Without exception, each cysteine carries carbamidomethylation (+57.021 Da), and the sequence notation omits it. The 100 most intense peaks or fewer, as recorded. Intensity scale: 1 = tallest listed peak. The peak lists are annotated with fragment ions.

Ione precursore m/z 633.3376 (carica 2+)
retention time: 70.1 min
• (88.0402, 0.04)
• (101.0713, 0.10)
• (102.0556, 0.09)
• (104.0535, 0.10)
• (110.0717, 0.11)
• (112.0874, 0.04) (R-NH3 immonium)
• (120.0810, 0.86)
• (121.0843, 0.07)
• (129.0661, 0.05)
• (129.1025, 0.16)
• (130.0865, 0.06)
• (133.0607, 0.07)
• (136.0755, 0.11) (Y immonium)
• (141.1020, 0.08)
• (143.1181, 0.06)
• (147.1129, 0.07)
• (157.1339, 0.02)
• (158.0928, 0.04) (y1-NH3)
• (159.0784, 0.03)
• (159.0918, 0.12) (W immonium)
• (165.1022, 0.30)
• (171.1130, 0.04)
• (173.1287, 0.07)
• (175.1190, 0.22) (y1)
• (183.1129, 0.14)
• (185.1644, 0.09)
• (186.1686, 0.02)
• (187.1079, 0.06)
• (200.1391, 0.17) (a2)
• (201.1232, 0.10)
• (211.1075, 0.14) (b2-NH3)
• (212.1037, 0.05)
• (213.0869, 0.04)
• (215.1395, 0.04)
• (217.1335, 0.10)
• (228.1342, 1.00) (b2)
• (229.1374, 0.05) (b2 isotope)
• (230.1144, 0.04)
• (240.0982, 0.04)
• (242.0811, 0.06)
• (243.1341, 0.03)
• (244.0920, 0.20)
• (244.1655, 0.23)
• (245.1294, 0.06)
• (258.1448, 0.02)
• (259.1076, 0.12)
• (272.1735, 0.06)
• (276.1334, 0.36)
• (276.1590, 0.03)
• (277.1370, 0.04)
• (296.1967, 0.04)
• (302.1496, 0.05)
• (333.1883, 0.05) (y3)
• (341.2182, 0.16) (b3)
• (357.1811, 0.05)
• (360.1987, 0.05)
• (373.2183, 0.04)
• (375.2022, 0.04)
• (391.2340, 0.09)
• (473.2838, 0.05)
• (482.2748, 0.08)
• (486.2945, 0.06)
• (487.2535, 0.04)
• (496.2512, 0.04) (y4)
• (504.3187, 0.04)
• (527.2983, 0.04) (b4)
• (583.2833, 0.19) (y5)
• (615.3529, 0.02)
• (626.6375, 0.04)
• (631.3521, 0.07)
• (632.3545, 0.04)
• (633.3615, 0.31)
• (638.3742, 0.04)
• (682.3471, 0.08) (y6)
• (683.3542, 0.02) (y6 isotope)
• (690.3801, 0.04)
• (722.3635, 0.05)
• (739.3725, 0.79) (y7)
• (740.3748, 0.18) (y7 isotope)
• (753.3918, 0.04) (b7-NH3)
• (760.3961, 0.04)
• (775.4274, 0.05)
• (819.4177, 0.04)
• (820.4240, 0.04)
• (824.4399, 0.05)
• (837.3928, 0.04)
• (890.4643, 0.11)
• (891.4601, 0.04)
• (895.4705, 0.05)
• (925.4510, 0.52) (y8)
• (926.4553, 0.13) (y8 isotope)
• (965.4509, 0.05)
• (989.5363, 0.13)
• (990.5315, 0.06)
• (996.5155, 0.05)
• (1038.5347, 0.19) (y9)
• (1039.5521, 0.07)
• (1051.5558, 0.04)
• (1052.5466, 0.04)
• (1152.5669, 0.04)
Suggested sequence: LNLWGVSYGTR
P(correct): 99%
Elemental formula: C58H88N16O16 | Theoretical neutral mass: 1264.6564 Da | Matched intensity: 40% | Cleavages seen: 8 of 10 | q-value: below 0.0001 | Protein's organism: Myxococcus xanthus | Measured neutral mass: 1264.661 Da | Residues whose order the peaks leave open: L1-N2, G9-T10

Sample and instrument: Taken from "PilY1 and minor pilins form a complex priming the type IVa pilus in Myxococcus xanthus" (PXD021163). The sample was taken from Myxococcus xanthus DK 1622. Sample details: strain: DK1622 derivative. The sample was digested using trypsin. Run on Q Exactive.